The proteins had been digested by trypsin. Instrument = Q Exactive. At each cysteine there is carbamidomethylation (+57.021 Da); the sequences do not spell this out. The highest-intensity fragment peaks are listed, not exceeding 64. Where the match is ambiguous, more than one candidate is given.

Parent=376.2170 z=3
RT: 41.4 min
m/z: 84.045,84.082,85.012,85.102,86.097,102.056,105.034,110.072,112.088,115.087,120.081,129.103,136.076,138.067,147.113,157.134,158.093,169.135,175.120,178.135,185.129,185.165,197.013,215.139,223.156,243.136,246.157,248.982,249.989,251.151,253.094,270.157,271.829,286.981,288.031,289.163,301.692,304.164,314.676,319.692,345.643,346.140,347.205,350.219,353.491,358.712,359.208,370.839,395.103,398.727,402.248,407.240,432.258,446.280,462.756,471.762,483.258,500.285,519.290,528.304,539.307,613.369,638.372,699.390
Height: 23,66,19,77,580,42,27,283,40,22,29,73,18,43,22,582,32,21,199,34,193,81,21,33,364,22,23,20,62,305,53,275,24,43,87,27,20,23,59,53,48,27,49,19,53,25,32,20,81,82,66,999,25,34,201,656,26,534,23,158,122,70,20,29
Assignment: ALEPNRVTAR
Confidence: confident
Modified residues: none; Chemical formula: C47H83N17O15; Monoisotopic mass: 1125.6255 Da; Precursor mass error: +3.3 ppm; Explained intensity: 54%; Cleavages seen: 8 of 9; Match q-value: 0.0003; Residues the ladder does not order: R6-V7
Ion assignments: 84.045 immonium E-H2O, 86.097 immonium L/I, 102.056 immonium E, 112.088 immonium R-NH3, 157.134 a2+, 158.093 y1-NH3+, 175.120 y1+, 185.129 b2+, 215.139 int. LE-CO, 243.136 int. LE, 246.157 y2+, 271.829 y7+++, 301.692 y5++, 347.205 y3+, 358.712 y6++, 398.727 y7-NH3++, 407.240 y7++, 462.756 y8-H2O++, 471.762 y8++, 528.304 y9++, 699.390 y6-NH3+